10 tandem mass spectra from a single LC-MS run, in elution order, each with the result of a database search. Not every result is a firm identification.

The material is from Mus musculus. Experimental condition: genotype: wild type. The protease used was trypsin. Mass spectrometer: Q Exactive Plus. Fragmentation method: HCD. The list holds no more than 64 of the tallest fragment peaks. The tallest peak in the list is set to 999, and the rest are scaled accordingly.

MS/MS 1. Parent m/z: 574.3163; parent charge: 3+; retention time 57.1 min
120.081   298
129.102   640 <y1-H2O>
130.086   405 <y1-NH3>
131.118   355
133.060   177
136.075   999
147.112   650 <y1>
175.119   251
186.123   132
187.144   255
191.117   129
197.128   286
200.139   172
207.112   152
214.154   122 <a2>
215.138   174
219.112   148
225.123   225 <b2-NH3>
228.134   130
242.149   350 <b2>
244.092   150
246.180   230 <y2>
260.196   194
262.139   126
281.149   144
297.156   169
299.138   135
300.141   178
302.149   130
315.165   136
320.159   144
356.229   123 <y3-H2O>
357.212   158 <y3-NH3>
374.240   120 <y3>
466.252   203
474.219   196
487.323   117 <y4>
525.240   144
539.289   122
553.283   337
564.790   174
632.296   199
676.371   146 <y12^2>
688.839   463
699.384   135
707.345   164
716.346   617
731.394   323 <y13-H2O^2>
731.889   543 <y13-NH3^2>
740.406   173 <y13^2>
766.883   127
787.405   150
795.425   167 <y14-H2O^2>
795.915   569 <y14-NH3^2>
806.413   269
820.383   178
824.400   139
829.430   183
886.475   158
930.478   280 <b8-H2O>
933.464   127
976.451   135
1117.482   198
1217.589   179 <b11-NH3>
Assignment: LQQSH[Carbamidomethyl]PLSASQIQVK 35%
Precursor neutral mass: 1719.927 Da

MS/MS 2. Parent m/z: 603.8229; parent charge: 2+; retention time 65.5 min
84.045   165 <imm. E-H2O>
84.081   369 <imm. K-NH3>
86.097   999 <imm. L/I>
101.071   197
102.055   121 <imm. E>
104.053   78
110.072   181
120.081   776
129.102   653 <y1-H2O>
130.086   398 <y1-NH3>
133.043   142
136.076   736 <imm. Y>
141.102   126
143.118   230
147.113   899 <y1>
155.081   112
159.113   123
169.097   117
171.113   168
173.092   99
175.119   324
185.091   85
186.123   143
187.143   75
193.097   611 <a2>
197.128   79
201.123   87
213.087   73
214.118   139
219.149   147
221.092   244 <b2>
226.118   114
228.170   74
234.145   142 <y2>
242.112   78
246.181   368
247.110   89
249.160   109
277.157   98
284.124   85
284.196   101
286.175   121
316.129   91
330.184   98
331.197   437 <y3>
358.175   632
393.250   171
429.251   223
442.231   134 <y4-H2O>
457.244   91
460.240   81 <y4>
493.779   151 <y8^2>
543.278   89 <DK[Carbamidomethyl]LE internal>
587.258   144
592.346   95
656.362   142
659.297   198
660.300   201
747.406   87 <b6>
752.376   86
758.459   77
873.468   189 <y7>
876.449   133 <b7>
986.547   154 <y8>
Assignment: GYLDK[Carbamidomethyl]LEPSK 65% or GYLD[Carbamidomethyl]KLEPSK 10%
The doubt is over which residue is modified.
Precursor neutral mass: 1205.631 Da

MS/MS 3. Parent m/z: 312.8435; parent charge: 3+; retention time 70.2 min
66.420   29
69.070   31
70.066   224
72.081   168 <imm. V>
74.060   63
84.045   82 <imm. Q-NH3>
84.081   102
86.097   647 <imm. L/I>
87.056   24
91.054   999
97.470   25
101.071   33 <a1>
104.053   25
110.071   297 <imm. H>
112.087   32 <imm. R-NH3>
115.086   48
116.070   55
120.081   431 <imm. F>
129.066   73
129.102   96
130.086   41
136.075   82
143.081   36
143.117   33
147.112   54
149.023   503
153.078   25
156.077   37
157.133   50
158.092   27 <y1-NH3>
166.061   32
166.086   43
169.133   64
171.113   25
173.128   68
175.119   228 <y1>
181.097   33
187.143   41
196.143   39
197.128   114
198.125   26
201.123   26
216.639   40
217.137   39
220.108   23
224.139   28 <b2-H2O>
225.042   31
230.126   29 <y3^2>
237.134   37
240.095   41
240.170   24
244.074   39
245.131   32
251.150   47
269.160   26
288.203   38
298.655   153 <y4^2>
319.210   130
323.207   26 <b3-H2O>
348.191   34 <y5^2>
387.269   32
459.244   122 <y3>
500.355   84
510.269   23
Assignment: QIVHFHR 50%
Precursor neutral mass: 935.509 Da

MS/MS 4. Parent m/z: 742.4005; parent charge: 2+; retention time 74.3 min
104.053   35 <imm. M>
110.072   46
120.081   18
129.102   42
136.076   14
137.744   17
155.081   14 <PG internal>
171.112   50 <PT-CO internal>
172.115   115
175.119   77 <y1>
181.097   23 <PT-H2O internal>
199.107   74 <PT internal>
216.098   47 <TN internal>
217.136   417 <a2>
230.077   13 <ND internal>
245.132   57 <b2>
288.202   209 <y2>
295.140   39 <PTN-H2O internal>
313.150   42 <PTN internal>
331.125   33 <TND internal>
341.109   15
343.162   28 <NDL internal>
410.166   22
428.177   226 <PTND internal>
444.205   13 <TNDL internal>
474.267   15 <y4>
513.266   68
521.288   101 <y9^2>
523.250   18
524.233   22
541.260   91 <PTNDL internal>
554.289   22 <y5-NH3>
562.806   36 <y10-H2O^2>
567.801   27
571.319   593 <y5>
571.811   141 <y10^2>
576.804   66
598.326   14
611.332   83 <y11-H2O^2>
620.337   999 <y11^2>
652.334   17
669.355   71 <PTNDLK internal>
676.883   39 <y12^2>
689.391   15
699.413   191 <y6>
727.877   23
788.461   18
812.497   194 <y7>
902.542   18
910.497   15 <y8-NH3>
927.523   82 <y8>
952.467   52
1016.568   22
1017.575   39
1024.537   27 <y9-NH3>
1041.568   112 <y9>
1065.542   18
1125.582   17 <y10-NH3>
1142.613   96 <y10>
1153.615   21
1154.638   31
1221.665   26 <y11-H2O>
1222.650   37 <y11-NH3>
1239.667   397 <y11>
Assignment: MIPTNDLKPGELR 99%
Molecular formula: C64H110N18O20S
Precursor neutral mass: 1482.786 Da
Peptide ends: one end was not made by the enzyme

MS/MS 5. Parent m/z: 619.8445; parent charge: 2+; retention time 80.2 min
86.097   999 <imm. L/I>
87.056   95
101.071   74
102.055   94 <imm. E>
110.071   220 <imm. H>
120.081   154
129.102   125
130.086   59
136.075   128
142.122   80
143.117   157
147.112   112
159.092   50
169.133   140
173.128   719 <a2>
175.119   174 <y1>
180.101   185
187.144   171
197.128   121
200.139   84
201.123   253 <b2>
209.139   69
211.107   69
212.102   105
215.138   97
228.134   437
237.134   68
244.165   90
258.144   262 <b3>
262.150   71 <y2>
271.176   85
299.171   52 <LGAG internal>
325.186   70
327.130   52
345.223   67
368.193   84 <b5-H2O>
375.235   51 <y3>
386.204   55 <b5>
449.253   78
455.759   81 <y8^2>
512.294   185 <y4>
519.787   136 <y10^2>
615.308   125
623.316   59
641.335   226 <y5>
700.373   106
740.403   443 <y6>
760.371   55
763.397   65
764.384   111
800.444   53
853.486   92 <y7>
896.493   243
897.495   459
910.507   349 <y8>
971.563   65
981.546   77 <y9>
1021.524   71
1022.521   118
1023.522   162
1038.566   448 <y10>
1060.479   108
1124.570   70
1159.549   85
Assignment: SLGAGIVEHLSR 99%
Molecular formula: C53H91N17O17
Precursor neutral mass: 1237.674 Da
Peptide ends: one end was not made by the enzyme

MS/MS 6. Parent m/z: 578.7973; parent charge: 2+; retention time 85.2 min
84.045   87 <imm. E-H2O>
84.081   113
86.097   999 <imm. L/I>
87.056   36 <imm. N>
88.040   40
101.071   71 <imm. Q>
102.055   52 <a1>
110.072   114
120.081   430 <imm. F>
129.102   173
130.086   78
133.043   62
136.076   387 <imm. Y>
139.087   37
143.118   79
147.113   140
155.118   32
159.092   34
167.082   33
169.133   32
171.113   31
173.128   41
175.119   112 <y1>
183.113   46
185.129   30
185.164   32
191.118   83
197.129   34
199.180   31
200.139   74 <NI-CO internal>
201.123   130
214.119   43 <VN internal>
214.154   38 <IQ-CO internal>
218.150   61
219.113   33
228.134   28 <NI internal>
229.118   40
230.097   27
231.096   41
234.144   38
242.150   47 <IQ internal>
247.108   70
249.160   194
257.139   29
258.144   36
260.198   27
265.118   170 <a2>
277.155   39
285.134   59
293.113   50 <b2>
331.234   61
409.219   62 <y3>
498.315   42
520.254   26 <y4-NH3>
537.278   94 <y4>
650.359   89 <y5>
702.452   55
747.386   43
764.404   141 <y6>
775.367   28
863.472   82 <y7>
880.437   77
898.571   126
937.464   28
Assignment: EYVNIQSFR picked at isotope +1 90%
Molecular formula: C52H78N14O16
Precursor neutral mass: 1155.580 Da (M+1 peak)

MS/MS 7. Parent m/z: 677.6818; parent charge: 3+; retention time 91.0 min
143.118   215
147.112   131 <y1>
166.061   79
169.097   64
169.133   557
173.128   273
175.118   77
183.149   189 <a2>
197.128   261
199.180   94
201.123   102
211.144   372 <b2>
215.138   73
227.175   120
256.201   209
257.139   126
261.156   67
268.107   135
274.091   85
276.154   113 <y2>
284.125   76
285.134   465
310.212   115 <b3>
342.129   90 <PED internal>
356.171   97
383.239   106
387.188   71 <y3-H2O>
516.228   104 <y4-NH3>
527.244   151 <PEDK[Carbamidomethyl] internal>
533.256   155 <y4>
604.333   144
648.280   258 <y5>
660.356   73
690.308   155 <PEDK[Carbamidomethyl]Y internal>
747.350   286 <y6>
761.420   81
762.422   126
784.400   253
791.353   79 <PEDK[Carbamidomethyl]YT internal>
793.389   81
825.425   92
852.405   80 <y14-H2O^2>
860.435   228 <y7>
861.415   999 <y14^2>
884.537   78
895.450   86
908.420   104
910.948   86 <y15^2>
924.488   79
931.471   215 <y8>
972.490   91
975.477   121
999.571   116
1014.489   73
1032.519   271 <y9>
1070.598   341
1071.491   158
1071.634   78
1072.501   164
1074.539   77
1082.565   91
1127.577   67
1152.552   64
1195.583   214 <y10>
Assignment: IPVPEDK[Carbamidomethyl]YTALVDQEEK 50% or IPVPE[Carbamidomethyl]DKYTALVDQEEK 10% or IPVPED[Carbamidomethyl]KYTALVDQEEK 10%
The doubt is over which residue is modified.
Precursor neutral mass: 2030.024 Da

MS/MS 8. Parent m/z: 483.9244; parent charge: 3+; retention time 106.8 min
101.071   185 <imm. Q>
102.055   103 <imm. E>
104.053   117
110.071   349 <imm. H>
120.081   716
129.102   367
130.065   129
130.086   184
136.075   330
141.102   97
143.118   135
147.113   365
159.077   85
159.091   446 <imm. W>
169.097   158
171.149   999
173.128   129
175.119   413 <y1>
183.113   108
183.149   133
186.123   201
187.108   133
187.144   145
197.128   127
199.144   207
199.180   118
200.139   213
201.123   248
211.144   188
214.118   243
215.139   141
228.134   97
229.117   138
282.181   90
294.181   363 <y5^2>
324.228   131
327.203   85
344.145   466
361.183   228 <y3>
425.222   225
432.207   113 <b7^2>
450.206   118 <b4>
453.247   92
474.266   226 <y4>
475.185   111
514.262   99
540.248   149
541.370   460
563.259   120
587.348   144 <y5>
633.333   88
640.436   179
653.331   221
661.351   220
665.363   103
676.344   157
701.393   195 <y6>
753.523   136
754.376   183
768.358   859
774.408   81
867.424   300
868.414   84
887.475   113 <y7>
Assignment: PQSHLWNLLGER 99%
Molecular formula: C65H100N20O18
Precursor neutral mass: 1448.751 Da

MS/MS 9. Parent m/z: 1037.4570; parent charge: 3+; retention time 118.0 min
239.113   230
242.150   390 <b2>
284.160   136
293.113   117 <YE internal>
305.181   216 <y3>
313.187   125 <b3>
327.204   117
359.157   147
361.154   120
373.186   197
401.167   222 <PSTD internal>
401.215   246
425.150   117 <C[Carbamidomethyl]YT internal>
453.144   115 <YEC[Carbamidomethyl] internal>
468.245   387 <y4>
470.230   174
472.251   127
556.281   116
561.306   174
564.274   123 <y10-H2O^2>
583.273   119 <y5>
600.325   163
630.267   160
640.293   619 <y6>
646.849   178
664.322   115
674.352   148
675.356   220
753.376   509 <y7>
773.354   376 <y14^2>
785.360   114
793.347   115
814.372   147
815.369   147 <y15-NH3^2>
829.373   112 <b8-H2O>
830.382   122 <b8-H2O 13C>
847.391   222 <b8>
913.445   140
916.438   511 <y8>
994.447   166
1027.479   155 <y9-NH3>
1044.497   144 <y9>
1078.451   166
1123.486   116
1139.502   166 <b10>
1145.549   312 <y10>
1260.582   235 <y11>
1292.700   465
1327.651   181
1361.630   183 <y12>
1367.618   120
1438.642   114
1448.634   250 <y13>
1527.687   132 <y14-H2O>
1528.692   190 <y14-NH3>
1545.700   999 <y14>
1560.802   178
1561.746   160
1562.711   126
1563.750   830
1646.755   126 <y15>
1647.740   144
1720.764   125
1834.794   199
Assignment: LQAQDSGFYEC[Carbamidomethyl]YTPSTDTQYLGN[Deamidated]YSAK picked at isotope +2 85%
Molecular formula: C136H194N32O50S
Precursor neutral mass: 3109.349 Da (M+2 peak)

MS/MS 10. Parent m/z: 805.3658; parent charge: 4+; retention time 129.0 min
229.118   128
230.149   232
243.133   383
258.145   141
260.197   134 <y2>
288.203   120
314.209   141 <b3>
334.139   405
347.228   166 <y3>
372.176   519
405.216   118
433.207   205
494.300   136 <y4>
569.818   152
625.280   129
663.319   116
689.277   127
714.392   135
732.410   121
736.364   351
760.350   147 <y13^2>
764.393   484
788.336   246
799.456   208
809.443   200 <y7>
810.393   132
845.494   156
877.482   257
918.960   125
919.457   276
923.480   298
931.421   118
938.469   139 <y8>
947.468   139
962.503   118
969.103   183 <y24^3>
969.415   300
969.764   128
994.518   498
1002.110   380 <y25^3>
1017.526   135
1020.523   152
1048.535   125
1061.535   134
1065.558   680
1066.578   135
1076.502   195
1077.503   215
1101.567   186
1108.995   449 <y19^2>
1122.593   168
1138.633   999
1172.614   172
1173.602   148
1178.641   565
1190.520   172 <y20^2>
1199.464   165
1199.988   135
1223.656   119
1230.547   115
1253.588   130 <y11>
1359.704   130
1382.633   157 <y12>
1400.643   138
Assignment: TLVLDC[Carbamidomethyl]HYPE[Carbamidomethyl]DEIGHEDEAESDIFSIK 20% or TLVLDC[Carbamidomethyl]HYPEDE[Carbamidomethyl]IGHEDEAESDIFSIK 15% or TLVLDC[Carbamidomethyl]HYPEDEIGH[Carbamidomethyl]EDEAESDIFSIK 15% or TLVLDC[Carbamidomethyl]HYPED[Carbamidomethyl]EIGHEDEAESDIFSIK 15%
The doubt is over which residue is modified.
Precursor neutral mass: 3217.434 Da